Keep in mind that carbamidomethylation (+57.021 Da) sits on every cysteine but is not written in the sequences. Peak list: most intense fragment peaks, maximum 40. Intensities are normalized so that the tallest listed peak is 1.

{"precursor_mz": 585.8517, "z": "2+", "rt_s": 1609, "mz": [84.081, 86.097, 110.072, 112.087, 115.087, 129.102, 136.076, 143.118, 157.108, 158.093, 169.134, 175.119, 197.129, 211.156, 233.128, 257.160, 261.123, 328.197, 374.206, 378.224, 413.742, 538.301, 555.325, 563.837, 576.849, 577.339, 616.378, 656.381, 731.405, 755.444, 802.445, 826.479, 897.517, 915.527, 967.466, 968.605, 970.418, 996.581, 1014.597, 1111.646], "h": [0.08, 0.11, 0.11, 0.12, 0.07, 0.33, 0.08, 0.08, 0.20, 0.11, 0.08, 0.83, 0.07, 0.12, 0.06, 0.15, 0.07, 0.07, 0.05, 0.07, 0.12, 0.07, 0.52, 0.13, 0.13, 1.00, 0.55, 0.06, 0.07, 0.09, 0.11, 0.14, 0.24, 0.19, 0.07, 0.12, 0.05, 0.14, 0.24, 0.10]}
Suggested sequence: RVLADTVAAVR, 99%
Modified residues: none | Monoisotopic mass: 1169.6881 Da | Error: +0.7 ppm | Explained intensity: 75% | Bond coverage: 9 of 10 | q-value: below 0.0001 | Protein: Stress-inducible protein putative adenine nucleotide-binding domain (FRAAL4243, Q0RHY8) | Position in protein: 61-71 | Taxon: Frankia alni | Observed mass: 1169.689 Da | Residues whose order the peaks leave open: T6-V7
Annotation: 86.097 (immonium L/I), 112.087 (immonium R-NH3), 157.108 (y1-H2O), 158.093 (y1-NH3), 175.119 (y1), 257.160 (y2-NH3), 328.197 (y3-NH3), 378.224 (b7++), 413.742 (b8++), 538.301 (b5-NH3), 555.325 (b5), 576.849 (precursor-H2O++), 577.339 (precursor-NH3++), 616.378 (y6), 731.405 (y7), 755.444 (b7), 802.445 (y8), 826.479 (b8), 897.517 (b9), 915.527 (y9), 996.581 (b10), 1014.597 (y10)

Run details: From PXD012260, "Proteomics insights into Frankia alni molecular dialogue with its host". The sample material stems from Frankia alni ACN14a. The protease here was trypsin. The mass spectrometer was Q Exactive.